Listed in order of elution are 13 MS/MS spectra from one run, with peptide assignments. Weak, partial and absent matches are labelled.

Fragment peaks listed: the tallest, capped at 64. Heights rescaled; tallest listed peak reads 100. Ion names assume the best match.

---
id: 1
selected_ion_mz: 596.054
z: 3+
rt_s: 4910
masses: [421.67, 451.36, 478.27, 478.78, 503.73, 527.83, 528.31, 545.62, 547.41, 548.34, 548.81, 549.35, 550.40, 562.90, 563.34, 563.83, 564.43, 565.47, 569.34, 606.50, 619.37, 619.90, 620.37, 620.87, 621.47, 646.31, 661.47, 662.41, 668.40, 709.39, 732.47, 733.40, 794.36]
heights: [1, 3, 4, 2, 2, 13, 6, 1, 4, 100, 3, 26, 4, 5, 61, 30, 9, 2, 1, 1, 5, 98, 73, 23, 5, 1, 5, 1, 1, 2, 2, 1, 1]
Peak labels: 451.36: y1+ +K(tmtpro), 548.34: y2+ +P, 661.47: y3+ +I, 732.47: y4+ +A, 478.27: b7++, 527.83: b8++ +V, 563.34: b9++ +A, 619.90: b10++ +I, 662.41: y3+ isotope, 733.40: y4+ isotope
Interpretation: (tmtpro)-PVGGQVIVAIPK(tmtpro)
Chance of being right: 90%

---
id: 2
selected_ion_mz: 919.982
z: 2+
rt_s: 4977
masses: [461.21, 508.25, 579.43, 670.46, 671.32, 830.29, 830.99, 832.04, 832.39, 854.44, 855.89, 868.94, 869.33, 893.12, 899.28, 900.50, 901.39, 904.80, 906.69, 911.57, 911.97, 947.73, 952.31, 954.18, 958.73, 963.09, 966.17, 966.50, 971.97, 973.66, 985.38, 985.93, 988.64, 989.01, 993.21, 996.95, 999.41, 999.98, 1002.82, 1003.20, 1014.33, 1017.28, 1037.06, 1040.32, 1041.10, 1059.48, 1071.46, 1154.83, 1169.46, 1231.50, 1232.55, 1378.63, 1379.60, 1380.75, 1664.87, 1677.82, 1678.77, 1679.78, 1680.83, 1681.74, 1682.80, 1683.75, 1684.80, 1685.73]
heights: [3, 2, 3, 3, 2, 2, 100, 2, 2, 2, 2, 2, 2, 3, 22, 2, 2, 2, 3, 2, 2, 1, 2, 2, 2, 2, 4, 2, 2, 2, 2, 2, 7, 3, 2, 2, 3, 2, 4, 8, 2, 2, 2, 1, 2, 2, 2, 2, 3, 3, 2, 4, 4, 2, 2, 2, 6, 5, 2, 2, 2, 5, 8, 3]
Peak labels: 670.46: y6+, 1231.50: y11+, 1378.63: y12+ +F, 461.21: b2+ +(tmtpro)-GV, 1169.46: b8+, 1379.60: b10+ +PL, 671.32: y6+ isotope, 1232.55: y11+ isotope, 1380.75: b10+ isotope
Interpretation: (tmtpro)-GVFC(cam)C(cam)GPSPLTAIR
Chance of being right: 90%

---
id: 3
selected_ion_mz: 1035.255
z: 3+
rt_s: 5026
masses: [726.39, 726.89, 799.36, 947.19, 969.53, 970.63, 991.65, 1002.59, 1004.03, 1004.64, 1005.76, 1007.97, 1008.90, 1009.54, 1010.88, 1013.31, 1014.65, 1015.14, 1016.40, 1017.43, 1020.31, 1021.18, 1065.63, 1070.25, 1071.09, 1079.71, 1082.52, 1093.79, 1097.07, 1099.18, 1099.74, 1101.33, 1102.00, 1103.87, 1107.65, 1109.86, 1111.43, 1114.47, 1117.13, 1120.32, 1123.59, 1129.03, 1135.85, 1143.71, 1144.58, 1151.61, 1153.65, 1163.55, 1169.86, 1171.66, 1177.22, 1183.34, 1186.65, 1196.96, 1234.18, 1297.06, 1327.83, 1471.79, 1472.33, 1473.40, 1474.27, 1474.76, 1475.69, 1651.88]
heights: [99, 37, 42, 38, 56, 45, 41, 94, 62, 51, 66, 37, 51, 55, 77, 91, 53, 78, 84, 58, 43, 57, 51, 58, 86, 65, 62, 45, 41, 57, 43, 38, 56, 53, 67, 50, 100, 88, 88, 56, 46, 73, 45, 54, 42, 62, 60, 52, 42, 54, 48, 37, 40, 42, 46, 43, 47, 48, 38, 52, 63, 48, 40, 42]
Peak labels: no ion series assigned
Interpretation: not identified

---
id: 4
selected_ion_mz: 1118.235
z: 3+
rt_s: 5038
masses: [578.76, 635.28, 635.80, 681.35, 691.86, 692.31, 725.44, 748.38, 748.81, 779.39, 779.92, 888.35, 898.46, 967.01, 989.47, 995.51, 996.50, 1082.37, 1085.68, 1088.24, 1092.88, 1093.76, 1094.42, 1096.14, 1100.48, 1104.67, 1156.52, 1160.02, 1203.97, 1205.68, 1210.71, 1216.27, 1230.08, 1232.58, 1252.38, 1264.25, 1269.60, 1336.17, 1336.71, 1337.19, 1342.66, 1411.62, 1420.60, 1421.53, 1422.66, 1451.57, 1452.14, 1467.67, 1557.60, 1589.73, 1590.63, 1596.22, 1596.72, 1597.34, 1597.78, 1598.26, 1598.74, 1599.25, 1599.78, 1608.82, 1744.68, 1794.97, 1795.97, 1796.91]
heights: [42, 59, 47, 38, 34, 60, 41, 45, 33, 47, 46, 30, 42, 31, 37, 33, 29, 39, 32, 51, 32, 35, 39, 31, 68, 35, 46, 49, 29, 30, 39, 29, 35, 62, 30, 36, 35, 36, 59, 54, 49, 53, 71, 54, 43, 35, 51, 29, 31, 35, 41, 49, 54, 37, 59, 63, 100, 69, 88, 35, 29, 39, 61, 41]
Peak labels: no ion series assigned
Interpretation: unidentified

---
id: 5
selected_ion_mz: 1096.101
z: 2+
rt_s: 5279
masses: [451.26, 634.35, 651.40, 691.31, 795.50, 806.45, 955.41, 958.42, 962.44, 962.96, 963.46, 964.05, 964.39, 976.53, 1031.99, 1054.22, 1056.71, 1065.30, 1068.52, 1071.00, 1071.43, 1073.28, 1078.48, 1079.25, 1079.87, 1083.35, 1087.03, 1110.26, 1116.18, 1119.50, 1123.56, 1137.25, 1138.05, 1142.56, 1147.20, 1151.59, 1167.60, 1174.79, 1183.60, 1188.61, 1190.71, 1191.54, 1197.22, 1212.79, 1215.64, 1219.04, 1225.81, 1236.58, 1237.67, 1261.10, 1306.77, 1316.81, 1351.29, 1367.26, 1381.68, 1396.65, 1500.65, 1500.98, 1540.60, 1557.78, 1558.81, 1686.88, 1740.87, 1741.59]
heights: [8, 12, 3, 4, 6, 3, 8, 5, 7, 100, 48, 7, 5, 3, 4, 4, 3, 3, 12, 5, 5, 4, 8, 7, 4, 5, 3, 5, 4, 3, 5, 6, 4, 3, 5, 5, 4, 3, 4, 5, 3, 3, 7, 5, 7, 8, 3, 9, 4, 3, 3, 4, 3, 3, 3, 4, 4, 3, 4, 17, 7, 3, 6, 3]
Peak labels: 451.26: y1+ +K(tmtpro), 651.40: y3+ +SL, 795.50: y5+ +GS, 955.41: y6+ +C(cam), 1068.52: y7+ +L, 1215.64: y8+ +F, 1316.81: y9+ +T, 1557.78: y12+ +GPS, 1686.88: y13+ +E, 634.35: b3+ +(tmtpro)-SLE, 691.31: b4+ +G, 976.53: b7+ +PST, 1123.56: b8+ +F, 1236.58: b9+ +L, 1396.65: b10+ +C(cam), 1740.87: b14+, 958.42: b7-H2O+, 1087.03: precursor-H2O++, 1237.67: b9+ isotope, 1558.81: y12+ isotope
Interpretation: (tmtpro)-SLEGPSTFLC(cam)GSSLK(tmtpro)
Chance of being right: 99%

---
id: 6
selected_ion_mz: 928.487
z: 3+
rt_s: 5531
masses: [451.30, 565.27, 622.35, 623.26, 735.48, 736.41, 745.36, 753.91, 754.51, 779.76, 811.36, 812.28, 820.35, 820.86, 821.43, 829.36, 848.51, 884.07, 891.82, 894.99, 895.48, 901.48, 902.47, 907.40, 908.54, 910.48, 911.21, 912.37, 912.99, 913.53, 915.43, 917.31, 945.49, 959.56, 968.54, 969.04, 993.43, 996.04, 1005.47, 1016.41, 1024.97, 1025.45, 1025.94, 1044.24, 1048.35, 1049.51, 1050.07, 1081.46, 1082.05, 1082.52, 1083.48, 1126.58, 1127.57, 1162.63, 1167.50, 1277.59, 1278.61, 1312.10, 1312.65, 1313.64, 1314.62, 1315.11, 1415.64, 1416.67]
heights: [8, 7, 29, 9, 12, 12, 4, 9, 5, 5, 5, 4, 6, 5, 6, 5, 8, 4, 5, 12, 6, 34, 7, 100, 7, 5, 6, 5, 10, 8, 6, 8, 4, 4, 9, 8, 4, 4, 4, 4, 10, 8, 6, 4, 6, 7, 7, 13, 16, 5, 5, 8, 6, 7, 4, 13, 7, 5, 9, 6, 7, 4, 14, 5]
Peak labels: 451.30: y1+ +K(tmtpro), 565.27: y2+ +N, 622.35: y3+ +G, 735.48: y4+ +L, 848.51: y5+ +L, 1126.58: y7+ +MM(ox), 1312.65: y9+ +SV, 753.91: y11++ +GH, 811.36: y12++ +N(deam), 1162.63: b7+, 1277.59: b8+ +N(deam), 736.41: b10++ +GH, 779.76: b11++ +S, 829.36: b12++ +V, 894.99: b13++ +M, 968.54: b14++ +M(ox), 1024.97: b15++ +L, 1081.46: b16++ +L, 623.26: y3+ isotope, 1127.57: y7+ isotope, 1278.61: b8+ isotope, 1313.64: y9+ isotope
Interpretation: (tmtpro)-QTWTVQNN(deam)GHSVMM(ox)LLGNK(tmtpro)
Chance of being right: 95%

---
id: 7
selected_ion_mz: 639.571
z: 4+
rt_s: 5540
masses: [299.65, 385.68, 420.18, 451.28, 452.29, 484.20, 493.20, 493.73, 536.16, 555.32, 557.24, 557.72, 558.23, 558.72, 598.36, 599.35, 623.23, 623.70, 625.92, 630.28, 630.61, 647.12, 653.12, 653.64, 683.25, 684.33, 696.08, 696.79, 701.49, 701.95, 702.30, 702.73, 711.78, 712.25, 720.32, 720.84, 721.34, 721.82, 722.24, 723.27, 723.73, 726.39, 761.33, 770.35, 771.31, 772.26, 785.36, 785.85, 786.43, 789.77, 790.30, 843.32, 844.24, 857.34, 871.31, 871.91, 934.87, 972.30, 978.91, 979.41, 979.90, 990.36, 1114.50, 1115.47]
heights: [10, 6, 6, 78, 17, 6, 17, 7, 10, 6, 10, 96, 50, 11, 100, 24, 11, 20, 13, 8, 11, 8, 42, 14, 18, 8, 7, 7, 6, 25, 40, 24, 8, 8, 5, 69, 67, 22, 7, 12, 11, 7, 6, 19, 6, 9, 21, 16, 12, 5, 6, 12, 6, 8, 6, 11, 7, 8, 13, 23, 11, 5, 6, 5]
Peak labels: 451.28: y1+ +K(tmtpro), 598.36: y2+ +F, 299.65: y2++, 726.39: y4+ +GA, 720.84: y10++, 785.36: y11++ +E, 536.16: b2+ +(tmtpro)-C(cam)A, 683.25: b3+ +F, 770.35: b4+ +S, 857.34: b5+ +S, 1114.50: b7+ +QE, 557.72: b7++, 761.33: b10++ +PYF, 789.77: b11++ +G, 871.31: b12++ +Y, 979.41: b15++ +SGA, 452.29: y1+ isotope, 599.35: y2+ isotope, 684.33: b3+ isotope, 771.31: b4+ isotope
Interpretation: (tmtpro)-C(cam)AFSSQEPYFGYSGAFK(tmtpro) as its M+1 isotope
Chance of being right: 99%

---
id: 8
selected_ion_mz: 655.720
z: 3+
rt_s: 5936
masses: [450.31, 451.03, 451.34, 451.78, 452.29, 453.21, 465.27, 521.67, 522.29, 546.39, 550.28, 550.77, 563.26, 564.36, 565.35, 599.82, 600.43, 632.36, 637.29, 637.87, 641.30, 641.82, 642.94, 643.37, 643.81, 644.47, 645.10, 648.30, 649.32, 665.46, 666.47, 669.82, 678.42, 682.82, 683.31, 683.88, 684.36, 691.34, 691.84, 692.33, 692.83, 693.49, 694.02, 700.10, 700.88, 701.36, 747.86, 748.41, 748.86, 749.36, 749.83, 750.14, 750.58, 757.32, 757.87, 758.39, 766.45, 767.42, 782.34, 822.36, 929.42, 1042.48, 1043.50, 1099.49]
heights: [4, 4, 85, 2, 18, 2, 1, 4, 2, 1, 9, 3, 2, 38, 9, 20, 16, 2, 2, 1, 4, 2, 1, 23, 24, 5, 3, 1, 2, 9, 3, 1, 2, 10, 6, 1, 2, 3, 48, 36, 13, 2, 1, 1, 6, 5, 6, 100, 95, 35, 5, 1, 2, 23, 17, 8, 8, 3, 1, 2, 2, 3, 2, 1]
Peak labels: 451.34: y1+ +K(tmtpro), 564.36: y2+ +L, 665.46: y3+ +T, 766.45: y4+ +T, 1042.48: b7+, 550.28: b8++ +G, 599.82: b9++ +V, 700.88: b11++ +TT, 757.87: b12++ +L, 641.30: b10-H2O++, 691.84: b11-H2O++, 565.35: y2+ isotope, 666.47: y3+ isotope, 767.42: y4+ isotope, 1043.50: b7+ isotope
Interpretation: (tmtpro)-FSDGAFLGVTTLK(tmtpro) as its M+1 isotope
Chance of being right: 99%

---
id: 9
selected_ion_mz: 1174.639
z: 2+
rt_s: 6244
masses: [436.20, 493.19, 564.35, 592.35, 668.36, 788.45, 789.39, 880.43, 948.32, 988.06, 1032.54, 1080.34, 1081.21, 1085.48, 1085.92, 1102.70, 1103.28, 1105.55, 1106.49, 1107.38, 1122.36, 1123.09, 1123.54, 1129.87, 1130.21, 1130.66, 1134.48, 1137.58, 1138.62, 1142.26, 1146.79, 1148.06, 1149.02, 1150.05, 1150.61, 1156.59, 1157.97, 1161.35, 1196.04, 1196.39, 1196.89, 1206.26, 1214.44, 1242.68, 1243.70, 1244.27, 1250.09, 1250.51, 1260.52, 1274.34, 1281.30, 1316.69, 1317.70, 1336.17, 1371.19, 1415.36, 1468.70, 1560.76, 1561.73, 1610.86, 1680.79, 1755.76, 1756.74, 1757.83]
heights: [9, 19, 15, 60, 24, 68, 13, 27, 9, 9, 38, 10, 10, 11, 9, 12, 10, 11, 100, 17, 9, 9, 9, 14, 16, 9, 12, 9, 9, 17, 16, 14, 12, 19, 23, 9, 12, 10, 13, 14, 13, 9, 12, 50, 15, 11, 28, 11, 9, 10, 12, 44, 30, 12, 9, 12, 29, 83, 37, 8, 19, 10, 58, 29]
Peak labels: 668.36: y3+ +GC(cam)K(tmtpro), 880.43: y5+ +PD, 1106.49: y7+ +PE, 1316.69: y9+ +PI, 1560.76: y11+ +PF, 1756.74: y13+ +PV, 436.20: b1+ +(tmtpro)-M, 493.19: b2+ +G, 592.35: b3+ +V, 788.45: b5+ +PV, 1032.54: b7+ +PF, 1242.68: b9+ +PI, 1468.70: b11+ +PE, 1680.79: b13+ +PD, 564.35: a3+, 789.39: b5+ isotope, 1107.38: y7+ isotope, 1243.70: b9+ isotope, 1317.70: y9+ isotope, 1561.73: y11+ isotope, 1757.83: y13+ isotope
Interpretation: (tmtpro)-MGVPVPFPIPEPDGC(cam)K(tmtpro)
Chance of being right: 99%

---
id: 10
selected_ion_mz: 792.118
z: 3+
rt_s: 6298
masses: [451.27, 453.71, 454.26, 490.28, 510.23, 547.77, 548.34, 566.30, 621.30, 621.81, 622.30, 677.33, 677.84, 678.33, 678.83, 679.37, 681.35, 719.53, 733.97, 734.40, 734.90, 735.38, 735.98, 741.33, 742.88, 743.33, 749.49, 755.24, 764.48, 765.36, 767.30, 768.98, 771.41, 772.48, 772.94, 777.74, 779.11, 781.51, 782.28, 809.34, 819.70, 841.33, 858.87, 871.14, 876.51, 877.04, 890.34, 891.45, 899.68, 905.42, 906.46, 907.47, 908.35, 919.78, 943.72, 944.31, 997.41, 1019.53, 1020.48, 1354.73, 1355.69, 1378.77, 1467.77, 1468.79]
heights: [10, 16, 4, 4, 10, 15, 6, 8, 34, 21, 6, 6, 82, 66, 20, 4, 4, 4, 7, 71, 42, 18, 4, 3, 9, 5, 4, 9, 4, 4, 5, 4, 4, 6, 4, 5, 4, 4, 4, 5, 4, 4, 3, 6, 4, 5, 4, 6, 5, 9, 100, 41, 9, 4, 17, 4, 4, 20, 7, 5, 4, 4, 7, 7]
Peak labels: 451.27: y1+ +K(tmtpro), 566.30: y2+ +D, 809.34: y4+ +DQ, 906.46: y5+ +P, 453.71: y5++, 1019.53: y6+ +L, 510.23: y6++, 547.77: b8++, 621.30: b9++ +F, 1354.73: b10+ +I, 677.84: b10++, 1467.77: b11+ +L, 734.90: b11++, 548.34: y2-H2O+, 677.33: y3-NH3+, 907.47: y5+ isotope, 1020.48: y6+ isotope, 1355.69: b10+ isotope, 1468.79: b11+ isotope
Interpretation: (tmtpro)-YIGNASALFILPDQDK(tmtpro) as its M+1 isotope
Chance of being right: 90%

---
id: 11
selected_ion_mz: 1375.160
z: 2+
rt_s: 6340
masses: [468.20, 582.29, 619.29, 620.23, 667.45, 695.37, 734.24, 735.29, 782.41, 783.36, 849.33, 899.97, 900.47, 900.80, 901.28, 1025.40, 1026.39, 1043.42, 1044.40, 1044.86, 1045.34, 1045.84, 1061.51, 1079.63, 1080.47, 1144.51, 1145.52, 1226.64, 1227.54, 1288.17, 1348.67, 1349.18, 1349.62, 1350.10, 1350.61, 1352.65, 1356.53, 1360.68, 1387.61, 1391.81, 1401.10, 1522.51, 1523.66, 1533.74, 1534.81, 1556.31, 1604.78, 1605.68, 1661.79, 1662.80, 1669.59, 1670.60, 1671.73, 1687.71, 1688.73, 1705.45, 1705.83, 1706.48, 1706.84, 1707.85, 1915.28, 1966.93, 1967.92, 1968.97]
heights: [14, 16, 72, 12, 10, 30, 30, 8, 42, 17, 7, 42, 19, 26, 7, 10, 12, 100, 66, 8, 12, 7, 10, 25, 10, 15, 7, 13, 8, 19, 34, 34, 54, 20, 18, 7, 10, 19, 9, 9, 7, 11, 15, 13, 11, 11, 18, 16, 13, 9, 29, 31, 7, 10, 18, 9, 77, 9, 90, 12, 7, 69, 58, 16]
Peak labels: 619.29: y5+, 734.24: y6+ +D, 849.33: y7+ +D, 1043.42: y9+ +PP, 1144.51: y10+ +T, 1522.51: y13+ +FC(cam)A, 1669.59: y14+ +F, 1966.93: y17+ +PSI, 468.20: b1+ +(tmtpro)-Y, 582.29: b2+ +N, 695.37: b3+ +L, 782.41: b4+ +S, 1079.63: b7+ +PSI, 1226.64: b8+ +F, 1533.74: b10+ +FC(cam), 1604.78: b11+ +A, 1705.83: b12+ +T, 1025.40: y9-H2O+, 1026.39: y9-NH3+, 1061.51: b7-H2O+, 1688.73: b12-NH3+, 667.45: a3+, 620.23: y5+ isotope, 735.29: y6+ isotope, 783.36: b4+ isotope, 1044.40: y9+ isotope, 1080.47: b7+ isotope, 1145.52: y10+ isotope, 1227.54: b8+ isotope, 1534.81: b10+ isotope, 1605.68: b11+ isotope, 1670.60: y14+ isotope, 1967.92: y17+ isotope
Interpretation: (tmtpro)-YNLSPSIFFC(cam)ATPPDDGNLC(cam)R as its M+1 isotope
Chance of being right: 99%

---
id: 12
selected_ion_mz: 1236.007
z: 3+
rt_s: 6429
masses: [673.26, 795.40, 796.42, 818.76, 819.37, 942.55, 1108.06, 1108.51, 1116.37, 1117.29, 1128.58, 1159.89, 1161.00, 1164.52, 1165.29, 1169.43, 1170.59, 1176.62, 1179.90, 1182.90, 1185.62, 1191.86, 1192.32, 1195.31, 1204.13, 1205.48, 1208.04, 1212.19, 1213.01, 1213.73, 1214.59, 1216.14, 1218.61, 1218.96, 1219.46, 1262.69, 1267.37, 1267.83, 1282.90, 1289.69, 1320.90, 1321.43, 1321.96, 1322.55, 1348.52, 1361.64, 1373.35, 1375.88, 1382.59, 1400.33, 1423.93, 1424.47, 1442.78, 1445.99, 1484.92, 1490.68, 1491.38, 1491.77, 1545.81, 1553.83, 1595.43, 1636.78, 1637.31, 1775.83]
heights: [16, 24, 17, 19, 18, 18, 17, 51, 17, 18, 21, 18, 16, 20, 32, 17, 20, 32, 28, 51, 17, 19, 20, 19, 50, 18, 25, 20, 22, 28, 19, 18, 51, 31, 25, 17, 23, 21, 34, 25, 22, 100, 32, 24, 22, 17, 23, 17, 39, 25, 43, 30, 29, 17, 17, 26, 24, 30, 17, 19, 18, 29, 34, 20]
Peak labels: 1375.88: y9+, 795.40: y11++ +TL, 1108.51: y18++, 1382.59: y23++, 1636.78: y29++, 942.55: b7+, 1128.58: b8+ +W, 1185.62: b9+ +G, 1490.68: b12+ +FGT
Interpretation: (tmtpro)-EPAGAVIWGFGTPGATVTVTLHQGQETIMK(tmtpro) as its M+1 isotope
Chance of being right: 40%

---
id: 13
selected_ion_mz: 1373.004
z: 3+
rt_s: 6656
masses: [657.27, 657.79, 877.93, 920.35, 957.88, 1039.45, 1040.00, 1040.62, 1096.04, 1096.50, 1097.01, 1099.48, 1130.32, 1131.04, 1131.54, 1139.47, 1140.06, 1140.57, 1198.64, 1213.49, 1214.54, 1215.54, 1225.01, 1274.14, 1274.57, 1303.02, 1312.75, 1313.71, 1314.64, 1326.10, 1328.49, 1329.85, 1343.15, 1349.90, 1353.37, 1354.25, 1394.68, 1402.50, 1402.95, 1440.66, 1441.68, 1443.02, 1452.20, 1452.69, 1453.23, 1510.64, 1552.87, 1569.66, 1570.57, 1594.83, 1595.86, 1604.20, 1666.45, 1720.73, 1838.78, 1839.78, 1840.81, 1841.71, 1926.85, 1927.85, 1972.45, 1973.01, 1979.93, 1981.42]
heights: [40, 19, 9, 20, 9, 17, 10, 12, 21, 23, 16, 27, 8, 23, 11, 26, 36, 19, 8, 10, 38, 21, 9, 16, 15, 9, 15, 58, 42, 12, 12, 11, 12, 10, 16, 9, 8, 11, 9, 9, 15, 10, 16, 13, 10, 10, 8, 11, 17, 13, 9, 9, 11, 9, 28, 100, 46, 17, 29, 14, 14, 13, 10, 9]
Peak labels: 1099.48: y8+, 1213.49: y9+ +N, 1441.68: y11+ +Q(deam)V, 1570.57: y12+ +E, 1839.78: y15+ +PGD, 920.35: y15++, 1926.85: y16+ +S, 1402.50: y23++, 1198.64: b4+, 1313.71: b5+ +D, 657.79: b5++, 1594.83: b8+ +PAL, 877.93: b9++ +C(cam), 957.88: b10++ +C(cam), 1039.45: b11++ +Y, 1096.50: b12++ +L, 1140.06: b13++ +S, 1274.14: b16++ +PGD, 1452.69: b19++ +EQ(deam)V, 1720.73: b23++, 1329.85: b17-H2O++, 1314.64: b5+ isotope, 1595.86: b8+ isotope, 1840.81: y15+ isotope, 1927.85: y16+ isotope
Interpretation: (tmtpro)-K(tmtpro)FWQDPALC(cam)C(cam)YLSPGDEQ(deam)VNC(cam)FNINYLR
Chance of being right: 75%
Lower-ranked matches: (tmtpro)-K(tmtpro)FWQDPALC(cam)C(cam)YLSPGDEQVN(deam)C(cam)FNINYLR, probability 10%

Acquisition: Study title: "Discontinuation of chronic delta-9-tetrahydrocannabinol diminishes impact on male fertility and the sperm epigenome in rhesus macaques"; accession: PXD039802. The sample comes from Macaca mulatta. Adult male rhesus macaques consumed daily THC edibles with stepwise dose increases, then stopped THC; each animal served as its own control. Seminal fluid was sampled before THC, at moderate and heavy THC doses, and after discontinuation, and compared by TMT quantitative proteomics. The sample: run type: fraction series; material: seminal fluid; mixed conditions: pre-THC, moderate THC, heavy THC and post-discontinuation samples plus pooled reference. Cleaved with trypsin. The instrument in this experiment was Orbitrap Fusion. The fragment scans are low resolution (about ±0.5 m/z).